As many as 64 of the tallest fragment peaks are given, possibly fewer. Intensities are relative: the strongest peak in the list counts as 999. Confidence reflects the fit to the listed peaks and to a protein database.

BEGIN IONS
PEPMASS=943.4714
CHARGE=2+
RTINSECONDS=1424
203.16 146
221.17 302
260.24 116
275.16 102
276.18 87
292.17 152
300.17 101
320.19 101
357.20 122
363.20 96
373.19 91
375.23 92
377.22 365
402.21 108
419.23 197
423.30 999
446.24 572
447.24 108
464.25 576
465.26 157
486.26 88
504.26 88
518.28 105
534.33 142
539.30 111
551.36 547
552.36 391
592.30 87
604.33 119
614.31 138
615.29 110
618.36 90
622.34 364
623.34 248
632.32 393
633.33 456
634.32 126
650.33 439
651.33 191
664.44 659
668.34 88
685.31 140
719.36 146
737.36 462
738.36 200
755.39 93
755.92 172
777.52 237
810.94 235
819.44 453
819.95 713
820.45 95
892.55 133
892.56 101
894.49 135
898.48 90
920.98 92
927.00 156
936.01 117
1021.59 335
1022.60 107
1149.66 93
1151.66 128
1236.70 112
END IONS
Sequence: TFQSWSQEDLLQYLK [very high, 99%]
Matched intensity: 62%
Cleavages seen: 12 of 14
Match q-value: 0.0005
Observed mass: 1884.928 Da
Ion assignments: y2 (260.24), y3 (423.30), y4 (551.36), y5 (664.44), y6 (777.52), y7 (892.55), y8 (1021.59), y9 (1149.66), y10 (1236.70), y12++ (755.39), y13++ (819.44), b3 (377.22), b4 (464.25), b5 (650.33), b6 (737.36), y4-NH3 (534.33), b4-H2O (446.24), b5-H2O (632.32), b5-NH3 (633.33), b6-H2O (719.36), a2 (221.17), a5 (622.34), b4 isotope (465.26), b5-NH3 isotope (634.32), b5 isotope (651.33), b6 isotope (738.36), y8 isotope (1022.60)

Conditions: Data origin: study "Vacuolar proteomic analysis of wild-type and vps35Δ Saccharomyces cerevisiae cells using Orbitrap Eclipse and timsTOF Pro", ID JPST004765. The sample under study is from Saccharomyces cerevisiae. Label-free proteomics of vacuoles isolated from wild-type and vps35Δ (retromer-deficient) Saccharomyces cerevisiae BY4741 cells harvested at stationary phase. The aim is to identify retromer cargoes that accumulate on vacuoles when retromer fails and that promote vacuolar membrane curvature linked to lipid droplet degradation. Experimental condition: strain: BY4741; material: isolated vacuoles; genotype: vps35 deletion; time: stationary phase. The proteins were cleaved with trypsin. MS2 resolution: low (0.5 m/z tolerance).